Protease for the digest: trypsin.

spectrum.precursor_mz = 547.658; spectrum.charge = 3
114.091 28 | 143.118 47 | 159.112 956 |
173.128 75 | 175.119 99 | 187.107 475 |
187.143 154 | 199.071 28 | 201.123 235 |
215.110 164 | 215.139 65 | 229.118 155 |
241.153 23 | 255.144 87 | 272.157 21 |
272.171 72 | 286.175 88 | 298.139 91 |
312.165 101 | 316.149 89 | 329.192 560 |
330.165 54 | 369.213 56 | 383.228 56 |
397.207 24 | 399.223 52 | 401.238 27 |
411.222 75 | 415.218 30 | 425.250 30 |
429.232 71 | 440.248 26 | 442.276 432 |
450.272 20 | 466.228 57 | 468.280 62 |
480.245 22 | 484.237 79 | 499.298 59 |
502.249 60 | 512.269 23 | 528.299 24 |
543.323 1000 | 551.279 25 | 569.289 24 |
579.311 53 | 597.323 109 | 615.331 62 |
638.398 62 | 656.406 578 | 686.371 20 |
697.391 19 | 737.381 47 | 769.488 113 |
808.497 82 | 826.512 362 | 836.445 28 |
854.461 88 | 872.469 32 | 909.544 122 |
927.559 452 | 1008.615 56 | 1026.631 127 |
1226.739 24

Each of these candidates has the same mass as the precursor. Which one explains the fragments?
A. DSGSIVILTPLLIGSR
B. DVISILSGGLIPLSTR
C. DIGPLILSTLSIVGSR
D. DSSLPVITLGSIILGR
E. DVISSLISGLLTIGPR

E fits best.

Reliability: probable
Interpreted peaks: int. IS-CO at 173.128; y1+ at 175.119; a2+ at 187.107; int. LT-CO at 187.143; int. IS at 201.123; int. LT at 215.139; y2-NH3+ at 255.144; y2+ at 272.171; y3-NH3+ at 312.165; y3+ at 329.192; int. TIGP at 369.213; b4-H2O+ at 397.207; int. ISSL at 401.238; b4+ at 415.218; y4-NH3+ at 425.250; y4+ at 442.276; b5-H2O+ at 484.237; b5+ at 502.249; y5+ at 543.323; b6-H2O+ at 597.323; b6+ at 615.331; y6-H2O+ at 638.398; y6+ at 656.406; y7+ at 769.488; y8-H2O+ at 808.497; y8+ at 826.512; b9-H2O+ at 854.461; b9+ at 872.469; y10-H2O+ at 1008.615; y10+ at 1026.631; y12+ at 1226.739